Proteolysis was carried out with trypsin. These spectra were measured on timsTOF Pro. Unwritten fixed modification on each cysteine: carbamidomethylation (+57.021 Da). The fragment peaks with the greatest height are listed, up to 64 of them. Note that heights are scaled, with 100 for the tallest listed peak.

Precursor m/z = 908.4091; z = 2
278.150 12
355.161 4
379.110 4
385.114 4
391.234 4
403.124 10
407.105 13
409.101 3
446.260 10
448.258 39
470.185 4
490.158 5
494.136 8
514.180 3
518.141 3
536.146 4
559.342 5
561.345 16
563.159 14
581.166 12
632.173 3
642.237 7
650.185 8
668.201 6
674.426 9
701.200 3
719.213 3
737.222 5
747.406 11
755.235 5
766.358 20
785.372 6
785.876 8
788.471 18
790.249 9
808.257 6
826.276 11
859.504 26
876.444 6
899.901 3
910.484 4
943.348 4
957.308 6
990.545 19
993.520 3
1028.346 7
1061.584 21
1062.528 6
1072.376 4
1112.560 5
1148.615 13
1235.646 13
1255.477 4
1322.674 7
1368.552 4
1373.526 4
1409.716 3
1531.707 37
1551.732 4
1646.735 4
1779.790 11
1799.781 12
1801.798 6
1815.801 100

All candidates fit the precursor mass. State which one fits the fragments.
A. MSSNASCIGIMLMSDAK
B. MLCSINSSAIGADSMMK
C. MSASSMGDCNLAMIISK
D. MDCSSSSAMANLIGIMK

D fits best. The matched b and y ions number 0 for A, 1 for B, 0 for C and 24 for D.

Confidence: firm
Fragment annotation: 278.150 [y2] | 391.234 [y3] | 448.258 [y4] | 561.345 [y5] | 674.426 [y6] | 788.471 [y7] | 859.504 [y8] | 990.545 [y9] | 1061.584 [y10] | 1148.615 [y11] | 1235.646 [y12] | 1322.674 [y13] | 1409.716 [y14] | 785.372 [y15^2+] | 407.105 [b3] | 494.136 [b4] | 581.166 [b5] | 668.201 [b6] | 755.235 [b7] | 826.276 [b8] | 957.308 [b9] | 1028.346 [b10] | 1255.477 [b12] | 1368.552 [b13] | 1551.732 [y15-H2O] | 563.159 [b5-H2O] | 650.185 [b6-H2O] | 737.222 [b7-H2O] | 808.257 [b8-H2O] | 379.110 [a3] | 899.901 [p-NH3^2+] | 1815.801 [p] | 785.876 [y15^2+ 13C]